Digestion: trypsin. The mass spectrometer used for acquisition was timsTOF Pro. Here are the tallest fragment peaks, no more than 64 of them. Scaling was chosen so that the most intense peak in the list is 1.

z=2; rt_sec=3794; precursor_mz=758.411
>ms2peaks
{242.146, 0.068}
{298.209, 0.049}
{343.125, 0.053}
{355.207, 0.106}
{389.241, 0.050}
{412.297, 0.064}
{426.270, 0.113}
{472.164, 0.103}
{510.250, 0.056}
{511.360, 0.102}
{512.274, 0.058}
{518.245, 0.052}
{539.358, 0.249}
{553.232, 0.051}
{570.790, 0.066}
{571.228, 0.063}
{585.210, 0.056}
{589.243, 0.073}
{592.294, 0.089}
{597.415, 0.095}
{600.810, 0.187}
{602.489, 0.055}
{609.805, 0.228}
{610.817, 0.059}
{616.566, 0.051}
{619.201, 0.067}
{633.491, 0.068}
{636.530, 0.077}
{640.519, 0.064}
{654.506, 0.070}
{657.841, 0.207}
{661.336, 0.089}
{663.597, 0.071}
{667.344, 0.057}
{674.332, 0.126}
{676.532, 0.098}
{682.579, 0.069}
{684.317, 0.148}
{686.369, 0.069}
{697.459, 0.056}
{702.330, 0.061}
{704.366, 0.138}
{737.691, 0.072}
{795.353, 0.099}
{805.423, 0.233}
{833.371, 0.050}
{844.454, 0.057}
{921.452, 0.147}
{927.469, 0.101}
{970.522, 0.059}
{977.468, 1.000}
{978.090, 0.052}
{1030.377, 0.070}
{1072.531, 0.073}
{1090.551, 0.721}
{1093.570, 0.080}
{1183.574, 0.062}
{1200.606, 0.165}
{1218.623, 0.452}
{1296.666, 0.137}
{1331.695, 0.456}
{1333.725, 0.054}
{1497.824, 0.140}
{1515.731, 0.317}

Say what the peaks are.
389.241 -> y3; 704.366 -> y6; 805.423 -> y7; 977.468 -> y9; 1090.551 -> y10; 1218.623 -> y11; 609.805 -> y11²⁺; 1331.695 -> y12; 298.209 -> b3; 426.270 -> b4; 539.358 -> b5; 927.469 -> b9; 686.369 -> y6-H2O; 1072.531 -> y10-H2O; 1200.606 -> y11-H2O; 600.810 -> y11-H2O²⁺; 657.841 -> y12-NH3²⁺; 242.146 -> int LQ

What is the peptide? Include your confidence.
{"ALLQIGDTDTVIEK": 0.99}

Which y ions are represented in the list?
y3, y6, y7, y9, y10, y11 and y12.